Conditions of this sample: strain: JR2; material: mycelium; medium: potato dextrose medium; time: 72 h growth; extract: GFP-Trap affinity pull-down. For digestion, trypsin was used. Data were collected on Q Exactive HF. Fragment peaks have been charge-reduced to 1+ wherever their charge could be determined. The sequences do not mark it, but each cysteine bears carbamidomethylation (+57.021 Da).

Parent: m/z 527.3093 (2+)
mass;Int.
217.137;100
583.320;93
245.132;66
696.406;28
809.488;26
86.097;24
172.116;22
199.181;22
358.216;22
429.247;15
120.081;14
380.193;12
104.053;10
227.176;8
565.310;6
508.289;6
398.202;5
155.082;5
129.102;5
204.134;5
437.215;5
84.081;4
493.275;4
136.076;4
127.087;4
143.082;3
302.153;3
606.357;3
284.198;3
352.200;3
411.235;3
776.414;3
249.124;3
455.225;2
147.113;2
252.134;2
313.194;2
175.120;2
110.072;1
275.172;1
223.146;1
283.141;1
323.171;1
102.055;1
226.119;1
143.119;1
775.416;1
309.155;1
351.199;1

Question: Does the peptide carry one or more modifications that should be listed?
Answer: Negative.

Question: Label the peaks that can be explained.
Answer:
84.081,K-17 immonium
86.097,L/I immonium
104.053,M immonium
127.087,int(GP-28)
129.102,y1-18
147.113,y1
155.082,int(GP)
199.181,int(IL-28)
204.134,y2
217.137,a2
226.119,int(PGA)
227.176,int(IL)
245.132,b2
252.134,int(GPP)
275.172,y3
283.141,int(PGAG)
284.198,int(LIG)
309.155,int(GPPG)
323.171,int(PPGA)
358.216,b3
380.193,int(PPGAG)
429.247,y5
583.320,y7
696.406,y8
809.488,y9

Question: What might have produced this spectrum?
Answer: MILIGPPGAGK, probability 0.99

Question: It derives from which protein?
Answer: Adenylate kinase (ADK1, A0A2J8CEI8), residues 42 to 52.

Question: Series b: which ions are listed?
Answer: b2 and b3.

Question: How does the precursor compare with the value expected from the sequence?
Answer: We calculate m/z 527.3099, so the error is -1.1 ppm.

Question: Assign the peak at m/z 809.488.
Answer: Assignment for m/z 809.488: y9, i.e. the last 9 residues (LIGPPGAGK), charge 1+.